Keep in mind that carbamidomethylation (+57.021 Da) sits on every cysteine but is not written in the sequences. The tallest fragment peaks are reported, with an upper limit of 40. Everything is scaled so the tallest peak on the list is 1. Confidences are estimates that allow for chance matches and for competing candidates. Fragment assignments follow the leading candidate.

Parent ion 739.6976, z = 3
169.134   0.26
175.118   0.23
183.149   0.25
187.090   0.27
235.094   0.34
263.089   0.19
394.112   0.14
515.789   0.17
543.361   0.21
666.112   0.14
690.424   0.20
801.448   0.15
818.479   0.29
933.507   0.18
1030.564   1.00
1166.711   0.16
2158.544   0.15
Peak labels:
175.118	y1
235.094	a2
263.089	b2
515.789	y9^2
543.361	y5
690.424	y6
801.448	y7-17
818.479	y7
933.507	y8
1030.564	y9
Sequences that fit: {"MMAQGADPIGNTPDQFAALIR": "90%"}
Theoretical neutral mass: 2216.0718 Da; Bond coverage: 7 of 20; Protein: Extra-cytoplasmic Solute Receptor protein (bug, Q1LIK9); Protein positions: 295-315; Species: Cupriavidus metallidurans; Observed mass: 2216.071 Da

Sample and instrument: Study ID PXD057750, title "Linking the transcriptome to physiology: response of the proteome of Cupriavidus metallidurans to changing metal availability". Organism: Cupriavidus metallidurans CH34. Recorded for this sample: medium: Tris-buffered mineral salt medium with sodium gluconate. The protease used was trypsin. Acquisition details: instrument Orbitrap Exploris 480, fragmentation HCD.